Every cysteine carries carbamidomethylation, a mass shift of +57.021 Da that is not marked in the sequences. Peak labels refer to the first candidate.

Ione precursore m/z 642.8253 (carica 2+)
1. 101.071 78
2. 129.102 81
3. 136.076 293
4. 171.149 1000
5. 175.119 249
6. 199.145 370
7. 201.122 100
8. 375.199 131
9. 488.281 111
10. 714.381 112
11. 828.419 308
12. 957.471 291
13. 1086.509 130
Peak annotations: 175.119 y1 | 375.199 y3 | 488.281 y4 | 714.381 y6 | 828.419 y8 | 957.471 y9 | 1086.509 y10 | 199.145 b2 | 171.149 a2
Best match: VVEEGGPELAER (prob. 99%)
PTMs: none
Chemical formula: C54H89N15O21
Error: +0.2 ppm
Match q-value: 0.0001
Residues the ladder does not order: P7-E8, A10-E11

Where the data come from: Sample from Microbacterium sp. LEw-1055. Shotgun proteomics of the bacterium Microbacterium lemovicicum Viu22 exposed to 10 µM uranyl nitrate versus an untreated control, sampled at 30 min, 4 h and 24 h. Proteins were identified against a database derived from the strain's complete genome. Experimental condition: strain: Viu22. Digestion protease: trypsin. What were the spectra measured on? Q Exactive HF.